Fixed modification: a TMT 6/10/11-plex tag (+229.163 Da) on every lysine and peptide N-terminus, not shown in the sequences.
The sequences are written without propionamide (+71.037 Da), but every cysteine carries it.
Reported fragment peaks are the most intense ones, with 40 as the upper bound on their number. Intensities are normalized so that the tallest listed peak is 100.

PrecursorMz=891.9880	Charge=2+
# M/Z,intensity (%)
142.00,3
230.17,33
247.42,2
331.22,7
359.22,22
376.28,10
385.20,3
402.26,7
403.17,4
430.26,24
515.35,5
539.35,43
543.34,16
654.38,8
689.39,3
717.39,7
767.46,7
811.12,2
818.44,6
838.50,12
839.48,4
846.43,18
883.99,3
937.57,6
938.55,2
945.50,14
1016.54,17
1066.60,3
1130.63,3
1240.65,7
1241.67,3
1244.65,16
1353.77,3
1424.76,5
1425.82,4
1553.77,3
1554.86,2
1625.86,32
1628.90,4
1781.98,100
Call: EAICEVALDYK (99%)
Formula: C74[13C]8H133N15[15N]2O24S
Theoretical neutral mass: 1781.9639 Da
Mass error: -1.4 ppm
Explained intensity: 62%
Bond coverage: 10 of 10
Protein: Spectrin beta chain, non-erythrocytic 1 (Sptbn1, Q62261)
Location: 2258-2268
Organism: Mus musculus
Neutral mass: 1781.961 Da
Interpreted peaks:
y(1) 376.28
y(2) 539.35
y(3) 654.38
y(4) 767.46
y(5) 838.50
y(6) 937.57
y(7) 1066.60
y(8) 1240.65
b(1) 359.22
b(2) 430.26
b(3) 543.34
b(4) 717.39
b(5) 846.43
b(6) 945.50
b(7) 1016.54
b(9) 1244.65
a(1) 331.22
a(2) 402.26
a(3) 515.35
a(4) 689.39
a(5) 818.44
int CEV 403.17
cleaved tag 230.17

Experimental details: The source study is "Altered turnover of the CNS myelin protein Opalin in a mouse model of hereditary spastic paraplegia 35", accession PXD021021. Source organism: Mus musculus. Sample details: material: brain myelin; mixed conditions: wild type and FA2H knockout at 6, 13 and 17 months. The sample was digested using trypsin. Analysis was carried out on LTQ Orbitrap Velos. Fragments with a clear isotope pattern were recalculated as singly charged ions.